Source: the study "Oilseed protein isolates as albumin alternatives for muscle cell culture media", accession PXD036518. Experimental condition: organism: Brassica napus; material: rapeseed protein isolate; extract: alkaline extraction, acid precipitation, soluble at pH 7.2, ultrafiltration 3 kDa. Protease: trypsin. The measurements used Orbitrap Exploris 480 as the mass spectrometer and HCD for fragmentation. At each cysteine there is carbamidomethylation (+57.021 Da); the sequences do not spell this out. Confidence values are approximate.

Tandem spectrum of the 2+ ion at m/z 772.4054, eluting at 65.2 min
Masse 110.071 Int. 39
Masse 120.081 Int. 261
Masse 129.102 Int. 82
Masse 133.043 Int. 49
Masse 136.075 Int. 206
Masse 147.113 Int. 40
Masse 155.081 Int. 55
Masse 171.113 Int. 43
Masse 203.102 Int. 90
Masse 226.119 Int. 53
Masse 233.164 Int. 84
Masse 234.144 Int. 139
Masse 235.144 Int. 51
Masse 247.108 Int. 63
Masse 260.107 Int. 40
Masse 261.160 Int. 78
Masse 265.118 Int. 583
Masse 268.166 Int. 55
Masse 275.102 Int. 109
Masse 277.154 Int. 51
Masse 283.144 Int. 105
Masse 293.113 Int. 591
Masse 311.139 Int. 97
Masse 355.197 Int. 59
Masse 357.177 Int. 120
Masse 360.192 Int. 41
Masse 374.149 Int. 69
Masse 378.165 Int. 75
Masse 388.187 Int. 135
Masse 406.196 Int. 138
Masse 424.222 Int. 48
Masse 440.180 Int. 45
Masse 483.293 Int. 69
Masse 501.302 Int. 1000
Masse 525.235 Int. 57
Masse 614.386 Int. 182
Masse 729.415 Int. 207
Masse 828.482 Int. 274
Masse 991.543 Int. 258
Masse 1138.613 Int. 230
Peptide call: EYIFYVDIPGISK
Confidence: 0.99
Monoisotopic mass: 1542.7970 Da; Share of listed intensity explained: 89%; Bond coverage: 9 of 12; Order taken from the database: E1-Y2, P9-I11
Marked peaks:
Masse 110.071 Int. 39 "unknown"
Masse 120.081 Int. 261 "immonium F"
Masse 129.102 Int. 82 "y1-H2O"
Masse 133.043 Int. 49 "unknown"
Masse 136.075 Int. 206 "immonium Y"
Masse 147.113 Int. 40 "y1"
Masse 155.081 Int. 55 "PG internal"
Masse 171.113 Int. 43 "GI internal"
Masse 203.102 Int. 90 "unknown"
Masse 226.119 Int. 53 "unknown"
Masse 233.164 Int. 84 "IF-CO internal"
Masse 234.144 Int. 139 "y2"
Masse 235.144 Int. 51 "unknown"
Masse 247.108 Int. 63 "unknown"
Masse 260.107 Int. 40 "unknown"
Masse 261.160 Int. 78 "IF internal"
Masse 265.118 Int. 583 "a2"
Masse 268.166 Int. 55 "IPG internal"
Masse 275.102 Int. 109 "b2-H2O"
Masse 277.154 Int. 51 "YI internal"
Masse 283.144 Int. 105 "FY-CO internal"
Masse 293.113 Int. 591 "b2"
Masse 311.139 Int. 97 "FY internal"
Masse 355.197 Int. 59 "PGIS internal"
Masse 357.177 Int. 120 "unknown"
Masse 360.192 Int. 41 "unknown"
Masse 374.149 Int. 69 "unknown"
Masse 378.165 Int. 75 "YVD internal"
Masse 388.187 Int. 135 "b3-H2O"
Masse 406.196 Int. 138 "b3"
Masse 424.222 Int. 48 "YIF internal"
Masse 440.180 Int. 45 "unknown"
Masse 483.293 Int. 69 "y5-H2O"
Masse 501.302 Int. 1000 "y5"
Masse 525.235 Int. 57 "FYVD internal"
Masse 614.386 Int. 182 "y6"
Masse 729.415 Int. 207 "y7"
Masse 828.482 Int. 274 "y8"
Masse 991.543 Int. 258 "y9"
Masse 1138.613 Int. 230 "y10"